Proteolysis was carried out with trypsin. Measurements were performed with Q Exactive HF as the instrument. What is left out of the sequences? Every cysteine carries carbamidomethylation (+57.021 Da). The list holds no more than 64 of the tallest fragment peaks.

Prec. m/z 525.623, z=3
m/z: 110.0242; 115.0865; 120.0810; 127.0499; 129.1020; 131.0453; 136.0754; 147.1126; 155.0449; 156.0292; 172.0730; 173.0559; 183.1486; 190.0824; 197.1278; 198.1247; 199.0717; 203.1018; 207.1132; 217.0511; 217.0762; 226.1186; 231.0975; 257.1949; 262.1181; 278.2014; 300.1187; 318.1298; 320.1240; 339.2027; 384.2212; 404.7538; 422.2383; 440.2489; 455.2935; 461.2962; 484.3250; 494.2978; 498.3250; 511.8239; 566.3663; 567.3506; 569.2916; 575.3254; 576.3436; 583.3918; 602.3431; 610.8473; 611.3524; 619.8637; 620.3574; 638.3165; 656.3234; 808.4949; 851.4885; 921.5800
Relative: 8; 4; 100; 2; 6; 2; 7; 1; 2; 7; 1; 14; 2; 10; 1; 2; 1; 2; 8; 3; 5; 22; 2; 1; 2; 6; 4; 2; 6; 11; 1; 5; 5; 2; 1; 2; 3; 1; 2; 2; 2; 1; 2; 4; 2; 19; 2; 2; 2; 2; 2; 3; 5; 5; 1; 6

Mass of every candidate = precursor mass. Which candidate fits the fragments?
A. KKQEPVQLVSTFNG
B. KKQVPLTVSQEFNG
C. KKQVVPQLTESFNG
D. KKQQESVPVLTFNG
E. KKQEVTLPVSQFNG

The answer is C. Totals of matched b and y ions: 5 for A, 5 for B, 12 for C, 4 for D and 4 for E.

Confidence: 99%
Peaks accounted for: 120.0810 = immonium F, 226.1186 = internal-PQ, 583.3918 = b5, 173.0559 = y2-NH3, 339.2027 = internal-PQL, 190.0824 = y2, 320.1240 = y3-NH3, 129.1020 = b2 2+, 921.5800 = b8, 808.4949 = b7, 656.3234 = internal-PQLTES, 404.7538 = b7 2+, 300.1187 = internal-TES-H2O, 484.3250 = b4, 611.3524 = b11-NH3 2+, 198.1247 = internal-PQ-CO, 576.3436 = b10 2+, 262.1181 = internal-FN, 610.8473 = b11-H2O 2+, 569.2916 = internal-PQLTE, 318.1298 = internal-TES, 461.2962 = b8 2+, 619.8637 = b11 2+, 231.0975 = internal-TE, 566.3663 = b5-NH3, 203.1018 = internal-TE-CO, 440.2489 = internal-PQLT, 511.8239 = b9 2+, 455.2935 = internal-KQVV, 197.1278 = internal-VP, 172.0730 = y2-H2O, 257.1949 = b2